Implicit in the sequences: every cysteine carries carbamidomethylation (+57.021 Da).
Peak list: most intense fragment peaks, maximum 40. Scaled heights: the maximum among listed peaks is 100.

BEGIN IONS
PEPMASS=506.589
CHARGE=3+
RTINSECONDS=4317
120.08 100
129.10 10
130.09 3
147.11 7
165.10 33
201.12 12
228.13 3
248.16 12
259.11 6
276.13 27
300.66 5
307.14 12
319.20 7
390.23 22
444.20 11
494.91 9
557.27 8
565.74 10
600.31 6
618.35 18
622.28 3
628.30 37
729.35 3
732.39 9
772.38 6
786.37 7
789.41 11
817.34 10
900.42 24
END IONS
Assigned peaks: y1 (147.11), y2 (248.16), y3 (319.20), y4 (390.23), y6 (618.35), y7 (732.39), y8 (789.41), b5 (557.27), b6 (628.30), b7 (729.35), b8 (786.37), b9 (900.42), y1-H2O (129.10), y1-NH3 (130.09), y8-NH3 (772.38), a2 (201.12), a6 (600.31), NI internal (228.13)
Best hit: DLRDGATGNIDAATK, probability 0.99
Mods: none
Chemical formula: C61H104N20O25
Calculated mass: 1516.7481 Da
Bonds covered: 9 of 14
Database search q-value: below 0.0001
Protein: Large ribosomal subunit protein uL18 (rplR, Q88QL9)
Position in protein: 58-72
Taxon: Pseudomonas putida
Measured neutral mass: 1516.745 Da
Order taken from the database: D1-G5, I10-D11

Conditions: The origin of the sample is Pseudomonas putida KT2440. Experimental condition: strain: PaW85 (KT2440 isogenic); material: whole cells; genotype: rluA deletion; medium: M9 glucose + casamino acids; time: mid-log phase. Protease used: trypsin. The mass spectrometer was LTQ Orbitrap XL.